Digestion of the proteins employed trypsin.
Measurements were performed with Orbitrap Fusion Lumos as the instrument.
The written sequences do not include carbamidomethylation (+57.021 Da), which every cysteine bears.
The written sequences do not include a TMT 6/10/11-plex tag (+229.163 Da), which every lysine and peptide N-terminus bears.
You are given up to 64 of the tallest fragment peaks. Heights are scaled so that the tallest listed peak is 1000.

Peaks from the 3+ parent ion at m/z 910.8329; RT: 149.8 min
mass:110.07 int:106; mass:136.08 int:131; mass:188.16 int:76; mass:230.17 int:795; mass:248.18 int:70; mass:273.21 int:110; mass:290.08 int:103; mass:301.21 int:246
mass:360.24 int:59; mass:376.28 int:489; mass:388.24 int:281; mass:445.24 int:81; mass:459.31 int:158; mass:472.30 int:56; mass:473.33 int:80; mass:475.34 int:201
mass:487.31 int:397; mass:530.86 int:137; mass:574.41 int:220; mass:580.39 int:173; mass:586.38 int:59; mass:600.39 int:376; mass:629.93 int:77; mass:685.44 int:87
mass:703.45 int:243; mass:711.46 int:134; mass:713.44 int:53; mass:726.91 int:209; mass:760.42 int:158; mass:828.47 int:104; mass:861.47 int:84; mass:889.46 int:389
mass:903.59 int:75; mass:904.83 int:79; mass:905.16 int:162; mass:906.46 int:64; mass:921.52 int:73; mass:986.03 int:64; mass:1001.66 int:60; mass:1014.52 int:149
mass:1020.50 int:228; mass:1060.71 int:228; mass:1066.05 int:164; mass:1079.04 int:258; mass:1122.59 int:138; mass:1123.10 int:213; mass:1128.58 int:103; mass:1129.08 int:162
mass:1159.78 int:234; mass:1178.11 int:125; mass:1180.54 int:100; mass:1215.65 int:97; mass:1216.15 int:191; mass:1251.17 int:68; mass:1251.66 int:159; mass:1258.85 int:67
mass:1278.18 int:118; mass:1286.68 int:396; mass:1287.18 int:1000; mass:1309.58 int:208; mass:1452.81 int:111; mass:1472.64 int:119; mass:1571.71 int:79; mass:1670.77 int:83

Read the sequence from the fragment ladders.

The neutral mass calculated from the precursor m/z 910.8329 and charge 3+ is 2729.477 Da.

Reading the y ions from the C-terminus, with water plus a proton (19.018) as the start:
y1 376.28: +357.26 = K(+229.16)
y2 475.34: +99.06 = V
y3 574.41: +99.07 = V
y4 703.45: +129.04 = E
y5 1060.71: +357.26 = K(+229.16)
y6 1159.78: +99.07 = V
y7 1258.85: +99.07 = V
The last y ion falls 1471.63 short of MH+, which corresponds to a gap of unknown composition

The b series goes from the N-terminus, and its starting value is a proton (1.007):
b1 301.21: +300.20 = A with the terminal +229.16
b2 388.24: +87.03 = S
b3 487.31: +99.07 = V
b4 600.39: +113.08 = L/I
b5 760.42: +160.03 = C(+57.02)
b6 889.46: +129.04 = E
b7 1020.50: +131.04 = M
b8 1180.54: +160.04 = C(+57.02)
b9 1309.58: +129.04 = E
b10 1472.64: +163.06 = Y
b11 1571.71: +99.07 = V
b12 1670.77: +99.06 = V

The match is the peptide ASVLCEMCEYVVKEVVK. Its calculated mass is 2729.477 Da. The ladders do not distinguish L from I.

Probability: 0.99
Marked peaks:
230.17: tag ion
376.28: y1
487.31: b3
889.46: b6
600.39: b4
388.24: b2
1079.04: b14^2+
301.21: b1
703.45: y4
1159.78: y6
1020.50: b7
1060.71: y5
574.41: y3
1123.10: y14^2+ M+1
1309.58: b9
475.34: y2
1216.15: y16^2+ M+1
580.39: y6^2+
1066.05: y13^2+
1129.08: b15^2+ M+1
905.16: precursor-17^3+
459.31: a3
760.42: b5
1014.52: b13^2+
1122.59: y14^2+
530.86: y5^2+
711.46: y8^2+
136.08: immonium Y
1178.11: b16^2+
1472.64: b10
273.21: a1
290.08: internal CE
1128.58: b15^2+
1180.54: b8
1215.65: y16^2+
685.44: y4-18
861.47: a6
1670.77: b12
1571.71: b11
904.83: precursor-18^3+
629.93: y7^2+
921.52: y11^2+
1258.85: y7
986.03: y12^2+
586.38: internal VKE
360.24: a2